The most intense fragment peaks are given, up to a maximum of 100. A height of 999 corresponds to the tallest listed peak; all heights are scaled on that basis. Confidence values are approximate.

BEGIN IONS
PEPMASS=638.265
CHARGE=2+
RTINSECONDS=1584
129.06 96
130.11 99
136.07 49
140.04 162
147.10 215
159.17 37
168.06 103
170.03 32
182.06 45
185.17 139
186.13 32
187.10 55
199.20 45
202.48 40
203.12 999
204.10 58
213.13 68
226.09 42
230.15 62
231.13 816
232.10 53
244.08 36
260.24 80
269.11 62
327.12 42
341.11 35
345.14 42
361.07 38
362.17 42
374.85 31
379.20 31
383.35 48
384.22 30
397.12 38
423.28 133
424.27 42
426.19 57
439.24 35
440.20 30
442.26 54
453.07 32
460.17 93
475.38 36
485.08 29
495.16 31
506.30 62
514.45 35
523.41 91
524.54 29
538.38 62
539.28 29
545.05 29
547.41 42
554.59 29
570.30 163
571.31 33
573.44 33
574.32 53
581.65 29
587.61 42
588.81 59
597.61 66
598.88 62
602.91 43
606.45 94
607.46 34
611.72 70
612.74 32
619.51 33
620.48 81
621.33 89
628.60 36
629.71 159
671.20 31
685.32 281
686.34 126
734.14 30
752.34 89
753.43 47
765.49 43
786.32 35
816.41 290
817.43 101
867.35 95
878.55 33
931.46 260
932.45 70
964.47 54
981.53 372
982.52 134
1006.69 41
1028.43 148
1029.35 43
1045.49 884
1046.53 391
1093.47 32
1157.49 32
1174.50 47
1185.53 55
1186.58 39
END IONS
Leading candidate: TENDMDM[+15.9949]YLK, very strong, 99%
Modifications: oxidation on M7 | Monoisotopic mass: 1274.5159 Da | Matched intensity: 59% | Protein: Uncharacterized protein (Ccel_0254, B8I561) | Protein positions: 311-320 | Protein's organism: Ruminiclostridium cellulolyticum | Cleavage: one end was not made by the enzyme | Residues the ladder does not order: none
Peak annotations: 203.12 (a(2)+) | 1045.49 (y(8)+) | 231.13 (b(2)+) | 1046.53 (y(8)+ isotope) | 816.41 (y(6)+) | 685.32 (y(5)+) | 931.46 (y(7)+) | 147.10 (y(1)+) | 570.30 (y(4)+) | 1028.43 (y(8)-NH3+) | 423.28 (y(3)+) | 686.34 (y(5)+ isotope) | 817.43 (y(6)+ isotope) | 130.11 (y(1)-NH3+) | 129.06 (y(1)-H2O+) | 460.17 (b(4)+) | 523.41 (y(8)++) | 260.24 (y(2)+) | 932.45 (y(7)+ isotope) | 213.13 (b(2)-H2O+) | 442.26 (b(4)-H2O+) | 136.07 (immonium Y) | 1174.50 (y(9)+) | 1029.35 (y(8)-NH3+ isotope) | 345.14 (b(3)+) | 327.12 (b(3)-H2O+) | 424.27 (y(3)+ isotope) | 571.31 (y(4)+ isotope) | 1157.49 (y(9)-NH3+)

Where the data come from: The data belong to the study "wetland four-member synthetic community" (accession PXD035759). Recorded for this sample: organism: Ruminiclostridium cellulolyticum + Desulfovibrio vulgaris + Methanospirillum hungatei + Methanosaeta concilii; strain: H10 + Hildenborough + JF-1 + GP6; material: cells (quad-culture cell pellet); medium: modified VM medium with 10 g/L cellulose. Peptides were produced with trypsin as the protease. The instrument was LTQ Orbitrap Elite, and the fragmentation method was HCD. The fragment scans are low resolution (about ±0.5 m/z).